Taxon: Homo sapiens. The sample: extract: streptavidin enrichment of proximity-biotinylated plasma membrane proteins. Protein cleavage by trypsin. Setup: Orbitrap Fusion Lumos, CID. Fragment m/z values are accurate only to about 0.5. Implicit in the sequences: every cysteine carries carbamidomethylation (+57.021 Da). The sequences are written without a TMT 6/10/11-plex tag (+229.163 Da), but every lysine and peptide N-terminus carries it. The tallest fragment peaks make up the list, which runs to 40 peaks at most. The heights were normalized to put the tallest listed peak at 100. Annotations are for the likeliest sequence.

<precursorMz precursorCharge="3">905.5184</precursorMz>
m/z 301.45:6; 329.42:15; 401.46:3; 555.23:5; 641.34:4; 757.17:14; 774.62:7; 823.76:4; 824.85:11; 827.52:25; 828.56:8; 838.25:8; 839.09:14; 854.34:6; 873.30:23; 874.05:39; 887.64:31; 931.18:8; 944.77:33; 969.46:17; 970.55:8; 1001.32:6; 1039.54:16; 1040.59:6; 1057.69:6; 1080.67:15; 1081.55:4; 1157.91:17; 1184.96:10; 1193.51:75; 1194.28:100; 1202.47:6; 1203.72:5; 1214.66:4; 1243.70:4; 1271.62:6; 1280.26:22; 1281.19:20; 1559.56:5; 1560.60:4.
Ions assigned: 555.23 -> b3, 757.17 -> b10++, 823.76 -> y12++, 827.52 -> y7, 828.56 -> y7 iso1, 838.25 -> b11++, 854.34 -> b6, 873.30 -> y13++, 931.18 -> y14++, 944.77 -> b13++, 969.46 -> b7, 970.55 -> b7 iso1, 1001.32 -> b14++, 1039.54 -> y9, 1057.69 -> b15++, 1080.67 -> y17++, 1157.91 -> b17++, 1184.96 -> y19-H2O++ or y19-NH3++, 1193.51 -> y19++, 1214.66 -> b18++
Call: VPEGLEDVSKYPDLIAELLR 99%
Explained intensity: 50% | Bonds covered: 12 of 19